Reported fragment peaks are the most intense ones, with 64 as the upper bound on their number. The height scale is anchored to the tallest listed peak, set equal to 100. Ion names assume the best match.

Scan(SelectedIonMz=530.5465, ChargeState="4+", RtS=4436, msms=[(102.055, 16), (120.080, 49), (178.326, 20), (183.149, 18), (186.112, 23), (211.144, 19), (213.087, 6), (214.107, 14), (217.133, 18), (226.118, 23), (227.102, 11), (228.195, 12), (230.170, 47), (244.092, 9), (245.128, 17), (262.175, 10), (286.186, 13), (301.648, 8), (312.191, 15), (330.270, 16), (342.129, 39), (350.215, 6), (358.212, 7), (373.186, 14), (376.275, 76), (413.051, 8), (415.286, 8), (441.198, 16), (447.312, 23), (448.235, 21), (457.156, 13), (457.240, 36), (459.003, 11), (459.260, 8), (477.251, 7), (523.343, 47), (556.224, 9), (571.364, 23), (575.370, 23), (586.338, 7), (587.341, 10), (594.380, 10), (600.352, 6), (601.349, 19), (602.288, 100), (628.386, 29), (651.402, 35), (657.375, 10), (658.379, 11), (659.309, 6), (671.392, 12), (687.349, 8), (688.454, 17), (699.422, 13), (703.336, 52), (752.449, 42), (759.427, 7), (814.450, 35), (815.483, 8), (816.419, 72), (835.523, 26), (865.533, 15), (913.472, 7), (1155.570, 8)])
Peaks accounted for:
102.055 imm E
120.080 imm F
230.170 whole tag
244.092 internal-GAD
262.175 y2^2
286.186 b2^2
342.129 internal-DPE
350.215 b4^2
376.275 y1
441.198 internal-PEDV
457.156 internal-DPED
523.343 y2
571.364 b2
594.380 y3
628.386 b3
651.402 y4
699.422 b4
752.449 y5
814.450 b5
865.533 y6
1155.570 b8
Peptide call: [+229.1629]-LK[+100.0160]GADPEDVITGAFK[+229.1629] (confidence 90%)
Modifications: a TMT 6/10/11-plex tag on the N-terminus, succinylation on K2 and a TMT 6/10/11-plex tag on K15; Calculated mass: 2118.1614 Da; Precursor error: -2.1 ppm; Bonds covered: 11 of 14; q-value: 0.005; Measured neutral mass: 2118.157 Da; Residues the ladder does not order: L1-K2, P6-D8

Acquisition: The sample material stems from Mus musculus. The sample: strain: C57BL/6J; material: quadriceps muscle; extract: TiO2 phosphopeptide enrichment (acetyl-lysine flow-through); sex: female; mixed groups: young, aged, aged + Corylin, pooled reference. Peptides were produced with trypsin as the protease. Instrument: Orbitrap Fusion Lumos.